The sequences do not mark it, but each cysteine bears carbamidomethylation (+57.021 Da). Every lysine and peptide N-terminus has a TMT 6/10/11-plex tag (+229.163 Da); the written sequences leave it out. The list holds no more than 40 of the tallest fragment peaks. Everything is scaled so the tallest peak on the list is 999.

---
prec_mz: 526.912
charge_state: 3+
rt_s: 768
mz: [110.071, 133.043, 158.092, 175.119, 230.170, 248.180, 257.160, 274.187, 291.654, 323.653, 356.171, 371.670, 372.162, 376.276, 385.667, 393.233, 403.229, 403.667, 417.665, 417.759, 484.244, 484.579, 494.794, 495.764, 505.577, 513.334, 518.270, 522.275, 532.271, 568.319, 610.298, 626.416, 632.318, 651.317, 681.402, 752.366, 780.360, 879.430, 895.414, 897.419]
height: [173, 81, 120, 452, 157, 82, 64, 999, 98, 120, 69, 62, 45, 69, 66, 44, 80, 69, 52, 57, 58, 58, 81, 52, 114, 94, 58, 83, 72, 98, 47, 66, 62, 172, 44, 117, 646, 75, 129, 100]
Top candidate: CM[+15.9949]HCINVM[+15.9949]PR (90%)
PTMs: oxidation on M2 and oxidation on M8; Formula: C60[13C]4H108N19[15N]O18S4; Matched intensity: 28%; Backbone bonds with an ion: 4 of 9; From protein: Dissimilatory-type sulfite reductase subunit alpha (dsrA, A0A6P1ZMT0); Measured neutral mass: 1577.714 Da; Stretches of unproven order: C1-C4, V7-P9
Ions assigned: 110.07 [imm(H)]; 133.04 [imm(C(cam))]; 158.09 [y1-NH3]; 175.12 [y1]; 230.17 [intact tag]; 417.67 [b4++]; 505.58 [precursor-CH4SO+++]; 518.27 [y4]; 568.32 [y5-CH4SO]; 610.30 [b3-CH4SO]; 632.32 [y5]; 681.40 [y6-CH4SO]

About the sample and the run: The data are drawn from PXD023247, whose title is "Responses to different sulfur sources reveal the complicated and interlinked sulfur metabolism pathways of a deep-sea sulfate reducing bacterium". Material from Oceanidesulfovibrio marinus was analysed. Sample conditions: run type: fraction series; strain: CS1; material: cells. The digest was prepared with trypsin. Run on Q Exactive Plus, fragmented with HCD.